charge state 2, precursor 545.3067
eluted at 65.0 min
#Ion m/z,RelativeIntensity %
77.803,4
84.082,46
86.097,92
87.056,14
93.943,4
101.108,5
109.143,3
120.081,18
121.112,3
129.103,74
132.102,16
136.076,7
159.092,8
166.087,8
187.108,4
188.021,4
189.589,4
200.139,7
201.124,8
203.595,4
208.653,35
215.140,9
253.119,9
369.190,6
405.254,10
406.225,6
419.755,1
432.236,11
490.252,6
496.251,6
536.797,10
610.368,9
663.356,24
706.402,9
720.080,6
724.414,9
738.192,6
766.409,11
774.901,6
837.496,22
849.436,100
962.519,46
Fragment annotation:
* 86.097 = immonium L/I
* 84.082 = immonium K-NH3
* 837.496 = b7
* 120.081 = immonium F
* 87.056 = immonium N
* 536.797 = prec-NH3++
* 253.119 = y2
* 724.414 = b6
* 610.368 = b5
* 706.402 = b6-H2O
* 166.087 = y1
* 369.190 = b3
* 101.108 = immonium K
Candidate: RPDLKNISF (99%)
Modifications: none
Chemical formula: C49H80N14O14
Error: +0.9 ppm
Explained intensity: 37%
Backbone bonds with an ion: 5 of 8
Source protein: Layilin (LAYN, Q6UX15)
Species: Homo sapiens
Precursor neutral mass: 1088.599 Da
Order not shown by the fragments: R1-D3, L4-K5

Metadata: Species sampled: Homo sapiens. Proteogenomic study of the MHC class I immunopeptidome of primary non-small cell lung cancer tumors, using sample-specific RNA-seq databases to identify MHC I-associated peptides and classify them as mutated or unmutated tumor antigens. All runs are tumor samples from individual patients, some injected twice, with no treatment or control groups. Sample details: material: lung tumor tissue; clinical group: non-small cell lung carcinoma; extract: MHC class I immunoprecipitation (W6/32), eluted peptides. No enzymatic digestion preceded the measurement of these peptides. Analysis was carried out on orbitrap.